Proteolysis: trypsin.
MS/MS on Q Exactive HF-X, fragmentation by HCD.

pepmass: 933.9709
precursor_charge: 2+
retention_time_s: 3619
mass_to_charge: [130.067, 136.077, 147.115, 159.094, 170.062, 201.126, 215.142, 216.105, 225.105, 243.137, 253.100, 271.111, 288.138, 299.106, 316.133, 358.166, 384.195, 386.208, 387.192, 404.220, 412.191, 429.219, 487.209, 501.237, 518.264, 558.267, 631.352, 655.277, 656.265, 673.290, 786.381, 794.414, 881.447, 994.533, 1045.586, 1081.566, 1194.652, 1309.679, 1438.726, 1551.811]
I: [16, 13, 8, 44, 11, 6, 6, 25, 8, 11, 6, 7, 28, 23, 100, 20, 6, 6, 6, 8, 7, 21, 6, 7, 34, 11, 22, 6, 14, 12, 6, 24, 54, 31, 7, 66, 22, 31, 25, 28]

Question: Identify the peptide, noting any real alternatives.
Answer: WELEDLSLSYLNQEK - 99%

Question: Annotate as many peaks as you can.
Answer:
316.133: b(2)
1081.566: y(9)
881.447: y(7)
159.094: imm W
518.264: y(4)
1309.679: y(11)
994.533: y(8)
288.138: a(2)
1551.811: y(13)
1438.726: y(12)
794.414: y(6)
631.352: y(5)
1194.652: y(10)
429.219: b(3)
358.166: int. LED
136.077: imm Y
673.290: b(5)
243.137: int. EL
558.267: b(4)
404.220: y(3)
147.115: y(1)
501.237: y(4)-NH3
786.381: b(6)
215.142: int. EL-CO
655.277: b(5)-H2O
387.192: y(3)-NH3
201.126: int. LS
386.208: y(3)-H2O
487.209: int. ELED

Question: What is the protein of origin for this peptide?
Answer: GTP diphosphokinase (KIJ12_02345, A0A9Q3SX77, Leuconostoc gasicomitatum), residues 185 to 199 (shared; other genes: 1).

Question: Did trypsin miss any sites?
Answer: Missed sites: 0.